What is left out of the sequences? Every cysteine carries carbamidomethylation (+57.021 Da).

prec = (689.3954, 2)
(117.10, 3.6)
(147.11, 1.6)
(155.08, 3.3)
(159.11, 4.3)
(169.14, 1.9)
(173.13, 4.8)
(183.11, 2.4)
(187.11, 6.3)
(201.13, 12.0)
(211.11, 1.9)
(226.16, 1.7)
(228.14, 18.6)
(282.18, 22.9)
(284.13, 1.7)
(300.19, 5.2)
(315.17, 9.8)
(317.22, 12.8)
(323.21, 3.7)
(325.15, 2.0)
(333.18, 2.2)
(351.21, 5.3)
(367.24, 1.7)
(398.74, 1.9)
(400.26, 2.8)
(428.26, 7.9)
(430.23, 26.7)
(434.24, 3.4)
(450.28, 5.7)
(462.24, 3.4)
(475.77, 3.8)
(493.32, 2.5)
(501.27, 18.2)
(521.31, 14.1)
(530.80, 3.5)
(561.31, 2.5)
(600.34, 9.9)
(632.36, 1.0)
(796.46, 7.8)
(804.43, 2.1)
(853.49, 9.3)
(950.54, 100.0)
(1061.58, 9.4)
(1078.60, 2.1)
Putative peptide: LSVQPGPVVAPGEK, probability 0.99
Modifications: none | Molecular formula: C62H104N16O19 | Theoretical neutral mass: 1376.7664 Da | Source protein: Leukocyte immunoglobulin-like receptor subfamily A member 3 (LILRA3, Q8N6C8) | Location: 228-241 | Order not shown by the fragments: L1-S2, P7-V8, G12-E13
Labelled peaks: {"y1": 147.11, "y3": 333.18, "y4": 430.23, "y5": 501.27, "y6": 600.34, "y8": 796.46, "y8++": 398.74, "y9": 853.49, "y10": 950.54, "y10++": 475.77, "y11": 1078.60, "b2": 201.13, "b3": 300.19, "b4": 428.26, "y3-H2O": 315.17, "y11-NH3": 1061.58, "y11-H2O++": 530.80, "b2-H2O": 183.11, "b3-H2O": 282.18, "a2": 173.13, "a4": 400.26, "PG internal": 155.08, "SV-CO internal": 159.11, "SV internal": 187.11, "VQ internal": 228.14, "PGE internal": 284.13, "PGPV internal": 351.21, "PVVA internal": 367.24, "PGPVV internal": 450.28, "PGPVVA internal": 521.31}

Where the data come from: Derived from Homo sapiens. Fragmentation technique: HCD.